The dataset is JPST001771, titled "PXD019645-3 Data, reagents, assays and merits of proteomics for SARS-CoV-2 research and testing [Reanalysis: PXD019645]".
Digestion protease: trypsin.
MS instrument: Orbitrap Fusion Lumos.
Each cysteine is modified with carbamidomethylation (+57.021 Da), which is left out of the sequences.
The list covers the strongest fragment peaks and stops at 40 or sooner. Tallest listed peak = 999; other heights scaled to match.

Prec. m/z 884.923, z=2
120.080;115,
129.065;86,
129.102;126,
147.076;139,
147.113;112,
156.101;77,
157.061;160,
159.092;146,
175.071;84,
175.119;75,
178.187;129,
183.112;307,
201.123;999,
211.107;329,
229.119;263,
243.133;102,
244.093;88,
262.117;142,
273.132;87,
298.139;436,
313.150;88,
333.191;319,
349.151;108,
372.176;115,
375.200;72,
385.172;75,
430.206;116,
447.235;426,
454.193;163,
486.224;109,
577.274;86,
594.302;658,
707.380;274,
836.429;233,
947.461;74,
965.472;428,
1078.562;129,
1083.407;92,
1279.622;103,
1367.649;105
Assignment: EVSSSSNLEEIFNWK
Posterior probability: 99%
Competing matches: none close
Modifications: none
Molecular formula: C78H117N19O28
Calculated monoisotopic mass: 1767.8315 Da
Cleavages seen: 10 of 14
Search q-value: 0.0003
Measured neutral mass: 1767.831 Da
Fragment matches: 120.080 (imm F), 129.102 (y1-H2O), 147.076 (internal-SS-CO), 147.113 (y1), 157.061 (internal-SS-H2O), 159.092 (imm W), 175.071 (internal-SS), 201.123 (a2), 211.107 (b2-H2O), 229.119 (b2), 243.133 (internal-LE), 262.117 (internal-FN), 298.139 (b3-H2O), 333.191 (y2), 372.176 (internal-LEE), 375.200 (internal-IFN), 385.172 (b4-H2O), 430.206 (y3-NH3), 447.235 (y3), 577.274 (y4-NH3), 594.302 (y4), 707.380 (y5), 836.429 (y6), 947.461 (y7-H2O), 965.472 (y7), 1078.562 (y8), 1279.622 (y10)